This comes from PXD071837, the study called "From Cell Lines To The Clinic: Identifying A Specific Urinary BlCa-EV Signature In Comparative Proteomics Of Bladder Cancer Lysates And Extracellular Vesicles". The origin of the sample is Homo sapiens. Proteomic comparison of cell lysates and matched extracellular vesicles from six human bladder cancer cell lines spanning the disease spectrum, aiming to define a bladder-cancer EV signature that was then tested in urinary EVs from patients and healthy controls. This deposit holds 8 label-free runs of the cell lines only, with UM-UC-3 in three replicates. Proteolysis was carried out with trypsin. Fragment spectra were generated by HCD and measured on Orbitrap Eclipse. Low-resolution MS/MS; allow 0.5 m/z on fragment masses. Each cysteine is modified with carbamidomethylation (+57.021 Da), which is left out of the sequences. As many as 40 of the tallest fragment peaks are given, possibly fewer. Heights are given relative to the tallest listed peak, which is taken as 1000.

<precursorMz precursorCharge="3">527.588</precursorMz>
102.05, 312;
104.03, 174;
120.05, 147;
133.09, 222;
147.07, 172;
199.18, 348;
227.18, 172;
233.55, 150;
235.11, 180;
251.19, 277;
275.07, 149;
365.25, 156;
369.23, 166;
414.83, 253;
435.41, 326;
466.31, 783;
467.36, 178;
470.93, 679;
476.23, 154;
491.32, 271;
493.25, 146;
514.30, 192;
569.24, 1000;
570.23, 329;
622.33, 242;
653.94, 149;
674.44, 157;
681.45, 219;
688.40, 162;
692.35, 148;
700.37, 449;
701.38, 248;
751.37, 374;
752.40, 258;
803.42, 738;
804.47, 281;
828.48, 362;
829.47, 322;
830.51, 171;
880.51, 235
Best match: GGCPGGEATLSQPPPR (prob. 90%)
Theoretical neutral mass: 1579.7413 Da; Share of listed intensity explained: 16%; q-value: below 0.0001
Fragment matches:
233.55 → y4++
275.07 → b3
369.23 → y3
466.31 → y4
467.36 → y4 13C
653.94 → y13++
681.45 → y6